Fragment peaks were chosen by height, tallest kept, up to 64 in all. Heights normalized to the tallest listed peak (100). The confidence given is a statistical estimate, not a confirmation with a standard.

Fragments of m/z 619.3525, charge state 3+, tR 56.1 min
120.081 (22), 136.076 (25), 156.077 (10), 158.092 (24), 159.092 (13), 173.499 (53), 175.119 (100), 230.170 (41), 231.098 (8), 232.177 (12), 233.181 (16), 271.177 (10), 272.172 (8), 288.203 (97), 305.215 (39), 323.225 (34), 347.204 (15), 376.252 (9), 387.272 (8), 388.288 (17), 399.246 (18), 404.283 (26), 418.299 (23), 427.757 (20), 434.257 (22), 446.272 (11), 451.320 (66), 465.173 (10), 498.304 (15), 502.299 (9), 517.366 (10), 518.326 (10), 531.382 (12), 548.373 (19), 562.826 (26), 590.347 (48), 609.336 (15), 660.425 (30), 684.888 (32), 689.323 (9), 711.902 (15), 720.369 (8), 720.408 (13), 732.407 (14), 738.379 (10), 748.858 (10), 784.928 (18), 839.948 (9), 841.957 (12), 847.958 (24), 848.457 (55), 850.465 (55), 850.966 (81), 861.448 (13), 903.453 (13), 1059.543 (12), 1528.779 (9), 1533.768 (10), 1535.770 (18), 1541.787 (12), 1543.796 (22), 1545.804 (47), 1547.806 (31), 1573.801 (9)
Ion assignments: 175.119 -> y1 +R, 288.203 -> y2 +L, 732.407 -> y6, 861.448 -> y7 +E, 711.902 -> y9²⁺ +K(tmtpro)E, 434.257 -> b1 +(tmtpro)-E, 498.304 -> b3²⁺ +K(tmtpro)E, 562.826 -> b4²⁺ +E, 684.888 -> b6²⁺ +LM, 720.408 -> b7²⁺ +A, 784.928 -> b8²⁺ +E, 158.092 -> y1-NH3, 271.177 -> y2-NH3, 305.215 -> whole tag
Assignment: (tmtpro)-EK(tmtpro)EELMAELR
P(correct): 99%
Mods: a TMTpro tag on the N-terminus and a TMTpro tag on K2
Chemical formula: C68[13C]14H140N16[15N]4O25S
Mass error: -0.7 ppm
Explained intensity: 29%
Protein: Lys-63-specific deubiquitinase BRCC36 (Brcc3, B2RYM5)
Location: 279-288
Measured neutral mass: 1855.036 Da
Order not fixed by the main ion series: K2-E3, L5-M6

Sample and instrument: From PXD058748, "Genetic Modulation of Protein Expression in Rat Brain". Organism of origin: Rattus norvegicus. Sample details: material: whole brain. Proteins were digested with trypsin. Measured on Orbitrap Fusion (HCD).